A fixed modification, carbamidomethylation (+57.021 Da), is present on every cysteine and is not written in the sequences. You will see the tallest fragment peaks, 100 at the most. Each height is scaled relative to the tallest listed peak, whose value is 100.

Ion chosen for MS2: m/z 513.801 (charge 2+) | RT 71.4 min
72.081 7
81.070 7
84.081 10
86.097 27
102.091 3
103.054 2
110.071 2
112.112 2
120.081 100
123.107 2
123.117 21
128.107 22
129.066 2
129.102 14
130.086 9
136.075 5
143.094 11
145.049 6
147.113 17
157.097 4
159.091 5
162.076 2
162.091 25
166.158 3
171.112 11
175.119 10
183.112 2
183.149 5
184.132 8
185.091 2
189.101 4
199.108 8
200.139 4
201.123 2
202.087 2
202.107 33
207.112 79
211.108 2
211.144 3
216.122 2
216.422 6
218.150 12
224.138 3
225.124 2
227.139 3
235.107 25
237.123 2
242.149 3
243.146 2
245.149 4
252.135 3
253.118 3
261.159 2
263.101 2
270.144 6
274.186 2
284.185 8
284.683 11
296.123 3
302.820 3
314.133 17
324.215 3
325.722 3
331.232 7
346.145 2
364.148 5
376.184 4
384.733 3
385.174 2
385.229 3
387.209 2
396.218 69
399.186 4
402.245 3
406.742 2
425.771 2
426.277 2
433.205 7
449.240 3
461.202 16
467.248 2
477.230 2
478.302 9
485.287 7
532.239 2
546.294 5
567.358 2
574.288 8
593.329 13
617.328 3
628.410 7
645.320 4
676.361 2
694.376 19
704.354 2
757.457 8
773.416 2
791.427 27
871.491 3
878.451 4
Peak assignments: {"y1": 175.12, "y2": 274.19, "y3": 402.25, "y5": 628.41, "y6": 757.46, "y7": 871.49, "b2": 270.14, "b3": 399.19, "b2-18": 252.14, "b2-17": 253.12, "a1": 128.11, "a2": 242.15, "imm V": 72.08, "imm L/I": 86.10}
Top hit: (ac)-LNEILQVR, 40%
Observed mass: 1025.587 Da

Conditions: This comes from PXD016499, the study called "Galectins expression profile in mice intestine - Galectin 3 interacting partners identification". Species: Mus musculus. Conditions of this sample: strain: C57BL/6; material: jejunum enterocytes. Digested with trypsin. Fragmented using HCD.